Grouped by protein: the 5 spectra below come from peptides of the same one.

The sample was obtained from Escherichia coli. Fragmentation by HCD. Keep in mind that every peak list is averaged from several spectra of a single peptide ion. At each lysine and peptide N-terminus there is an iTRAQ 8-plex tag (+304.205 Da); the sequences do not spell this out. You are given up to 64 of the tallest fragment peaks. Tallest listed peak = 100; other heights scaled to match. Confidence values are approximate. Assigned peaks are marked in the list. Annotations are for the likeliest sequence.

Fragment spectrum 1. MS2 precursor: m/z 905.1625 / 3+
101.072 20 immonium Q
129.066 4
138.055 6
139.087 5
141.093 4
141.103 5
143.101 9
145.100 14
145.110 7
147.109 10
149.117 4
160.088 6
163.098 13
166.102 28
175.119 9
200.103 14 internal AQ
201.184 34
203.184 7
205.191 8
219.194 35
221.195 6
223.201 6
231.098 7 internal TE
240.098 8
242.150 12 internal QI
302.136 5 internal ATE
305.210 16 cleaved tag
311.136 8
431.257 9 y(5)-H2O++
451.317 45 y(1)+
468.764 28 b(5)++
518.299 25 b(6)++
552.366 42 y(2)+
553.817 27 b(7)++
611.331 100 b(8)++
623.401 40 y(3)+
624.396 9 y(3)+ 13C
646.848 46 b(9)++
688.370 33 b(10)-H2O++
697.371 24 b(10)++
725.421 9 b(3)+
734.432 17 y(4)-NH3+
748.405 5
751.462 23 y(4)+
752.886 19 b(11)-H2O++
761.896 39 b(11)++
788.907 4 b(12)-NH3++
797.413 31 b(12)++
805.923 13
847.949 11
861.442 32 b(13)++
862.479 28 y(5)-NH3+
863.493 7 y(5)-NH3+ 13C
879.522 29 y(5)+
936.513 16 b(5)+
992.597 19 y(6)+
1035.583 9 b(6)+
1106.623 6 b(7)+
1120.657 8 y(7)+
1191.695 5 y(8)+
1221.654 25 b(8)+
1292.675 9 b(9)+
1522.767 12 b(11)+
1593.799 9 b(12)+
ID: RYTPNVADATEAQIQQATK - very high

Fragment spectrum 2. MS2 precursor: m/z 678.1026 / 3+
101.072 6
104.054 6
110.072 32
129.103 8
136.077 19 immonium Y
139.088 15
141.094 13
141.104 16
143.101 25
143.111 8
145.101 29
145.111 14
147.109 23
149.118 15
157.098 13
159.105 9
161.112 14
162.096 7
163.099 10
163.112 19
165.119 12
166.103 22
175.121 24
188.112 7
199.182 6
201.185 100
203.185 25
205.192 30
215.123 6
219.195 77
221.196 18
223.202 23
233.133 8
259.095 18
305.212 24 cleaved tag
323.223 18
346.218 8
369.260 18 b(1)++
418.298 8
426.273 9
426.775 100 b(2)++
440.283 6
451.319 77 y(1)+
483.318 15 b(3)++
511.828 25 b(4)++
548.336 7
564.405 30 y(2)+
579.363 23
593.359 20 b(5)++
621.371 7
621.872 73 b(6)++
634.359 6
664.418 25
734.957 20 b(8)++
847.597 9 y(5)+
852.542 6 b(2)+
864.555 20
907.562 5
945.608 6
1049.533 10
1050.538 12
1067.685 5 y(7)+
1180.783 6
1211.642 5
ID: KDLGYGLLLK - very high

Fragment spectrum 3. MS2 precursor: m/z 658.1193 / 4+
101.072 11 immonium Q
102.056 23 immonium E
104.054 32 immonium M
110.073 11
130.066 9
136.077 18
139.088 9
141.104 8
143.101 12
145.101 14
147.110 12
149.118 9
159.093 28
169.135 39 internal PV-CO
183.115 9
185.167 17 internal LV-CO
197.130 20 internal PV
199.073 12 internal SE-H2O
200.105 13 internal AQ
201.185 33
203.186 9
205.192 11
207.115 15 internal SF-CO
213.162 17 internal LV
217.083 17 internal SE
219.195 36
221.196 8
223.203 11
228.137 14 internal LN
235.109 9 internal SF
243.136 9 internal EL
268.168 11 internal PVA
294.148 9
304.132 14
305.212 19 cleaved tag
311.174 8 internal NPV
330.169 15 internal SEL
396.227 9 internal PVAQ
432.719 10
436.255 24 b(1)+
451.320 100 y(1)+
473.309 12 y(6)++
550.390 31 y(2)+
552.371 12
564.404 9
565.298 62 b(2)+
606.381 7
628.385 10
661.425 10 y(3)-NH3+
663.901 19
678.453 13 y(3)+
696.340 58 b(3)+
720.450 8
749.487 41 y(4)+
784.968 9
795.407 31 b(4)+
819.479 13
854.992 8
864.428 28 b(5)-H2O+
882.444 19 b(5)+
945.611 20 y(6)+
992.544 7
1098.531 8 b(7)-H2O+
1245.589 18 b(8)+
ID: MEMVSFSELVLNPVAQVK - very high

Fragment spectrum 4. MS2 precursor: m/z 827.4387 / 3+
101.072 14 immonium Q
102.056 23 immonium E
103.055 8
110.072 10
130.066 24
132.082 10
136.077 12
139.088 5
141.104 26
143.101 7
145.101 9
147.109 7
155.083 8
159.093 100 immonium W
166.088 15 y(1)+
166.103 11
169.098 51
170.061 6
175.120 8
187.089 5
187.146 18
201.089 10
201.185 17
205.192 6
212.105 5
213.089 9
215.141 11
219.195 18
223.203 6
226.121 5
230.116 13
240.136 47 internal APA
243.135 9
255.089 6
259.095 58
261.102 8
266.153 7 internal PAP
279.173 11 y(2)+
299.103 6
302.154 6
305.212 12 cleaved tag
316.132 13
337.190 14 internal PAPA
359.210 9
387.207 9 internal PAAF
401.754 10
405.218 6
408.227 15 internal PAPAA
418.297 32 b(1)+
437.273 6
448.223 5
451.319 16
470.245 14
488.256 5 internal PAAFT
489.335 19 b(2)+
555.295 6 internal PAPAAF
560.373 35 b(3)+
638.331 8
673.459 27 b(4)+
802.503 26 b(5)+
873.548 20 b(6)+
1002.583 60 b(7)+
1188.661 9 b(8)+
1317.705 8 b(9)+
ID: LAAIEAEWETQPAPAAFTLF - very high

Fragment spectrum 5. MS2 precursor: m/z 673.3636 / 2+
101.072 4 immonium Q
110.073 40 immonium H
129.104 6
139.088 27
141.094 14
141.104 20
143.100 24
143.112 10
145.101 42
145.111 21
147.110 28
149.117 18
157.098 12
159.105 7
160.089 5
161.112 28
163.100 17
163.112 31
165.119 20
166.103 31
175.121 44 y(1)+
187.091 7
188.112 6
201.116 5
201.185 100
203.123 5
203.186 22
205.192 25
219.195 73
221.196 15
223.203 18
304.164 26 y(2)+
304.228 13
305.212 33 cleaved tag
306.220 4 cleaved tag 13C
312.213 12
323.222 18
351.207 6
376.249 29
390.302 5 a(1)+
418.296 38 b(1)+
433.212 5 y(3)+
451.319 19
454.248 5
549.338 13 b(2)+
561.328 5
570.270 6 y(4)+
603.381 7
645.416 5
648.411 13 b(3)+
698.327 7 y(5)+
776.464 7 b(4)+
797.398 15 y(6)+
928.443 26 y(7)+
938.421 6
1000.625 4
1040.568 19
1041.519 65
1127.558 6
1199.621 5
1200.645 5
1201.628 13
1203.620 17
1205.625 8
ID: LMVQHEER - very high

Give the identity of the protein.
Cytochrome bd-I ubiquinol oxidase subunit 1 (cydA, P0ABJ9).

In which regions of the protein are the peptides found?
MEMVSFSELVLNPVAQVK (166-183), LAAIEAEWETQPAPAAFTLF (253-272), LMVQHEER (310-317), KDLGYGLLLK (349-358), RYTPNVADATEAQIQQATK (359-377).

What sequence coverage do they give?
75 of the 522 residues, or 14%.